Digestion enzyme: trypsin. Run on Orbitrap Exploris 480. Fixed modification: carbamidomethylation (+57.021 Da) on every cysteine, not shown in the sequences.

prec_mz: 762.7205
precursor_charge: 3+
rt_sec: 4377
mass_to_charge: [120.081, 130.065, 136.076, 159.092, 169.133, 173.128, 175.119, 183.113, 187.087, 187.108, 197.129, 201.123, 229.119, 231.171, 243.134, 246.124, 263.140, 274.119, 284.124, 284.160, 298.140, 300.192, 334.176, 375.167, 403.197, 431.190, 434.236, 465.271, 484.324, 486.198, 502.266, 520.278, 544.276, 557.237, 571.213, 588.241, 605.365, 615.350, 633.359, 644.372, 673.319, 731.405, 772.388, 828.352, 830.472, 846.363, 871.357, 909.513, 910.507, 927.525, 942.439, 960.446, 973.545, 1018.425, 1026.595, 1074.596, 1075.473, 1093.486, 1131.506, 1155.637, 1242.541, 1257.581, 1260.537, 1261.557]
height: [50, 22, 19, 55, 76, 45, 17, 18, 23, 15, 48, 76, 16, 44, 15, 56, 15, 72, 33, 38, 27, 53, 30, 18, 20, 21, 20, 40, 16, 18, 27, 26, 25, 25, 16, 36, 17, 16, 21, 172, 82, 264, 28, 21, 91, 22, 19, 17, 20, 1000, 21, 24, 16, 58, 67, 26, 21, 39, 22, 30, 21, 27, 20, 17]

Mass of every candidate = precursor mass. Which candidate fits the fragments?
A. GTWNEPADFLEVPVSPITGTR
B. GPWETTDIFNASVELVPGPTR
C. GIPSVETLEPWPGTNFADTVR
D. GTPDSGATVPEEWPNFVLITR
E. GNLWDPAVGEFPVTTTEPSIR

Option A: GTWNEPADFLEVPVSPITGTR. Matched b and y ions per candidate: 12 for A, 1 for B, 1 for C, 1 for D and 2 for E.

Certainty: 99%
Matched peaks: 175.119 [y1+]; 434.236 [y4+]; 644.372 [y6+]; 731.405 [y7+]; 830.472 [y8+]; 927.525 [y9+]; 1026.595 [y10+]; 1155.637 [y11+]; 588.241 [b5+]; 871.357 [b8+]; 1018.425 [b9+]; 1131.506 [b10+]; 909.513 [y9-H2O+]; 910.507 [y9-NH3+]; 571.213 [b5-NH3+]; 1242.541 [b11-H2O+]; 169.133 [internal-VP-CO]; 187.108 [internal-VS]; 197.129 [internal-VP]; 201.123 [internal-EV-CO]; 229.119 [internal-EV]; 243.134 [internal-LE]; 284.124 [internal-PAD]; 284.160 [internal-PVS]; 298.140 [internal-EPA]; 431.190 [internal-PADF]; 544.276 [internal-PADFL]; 673.319 [internal-PADFLE]; 120.081 [imm F]; 159.092 [imm W]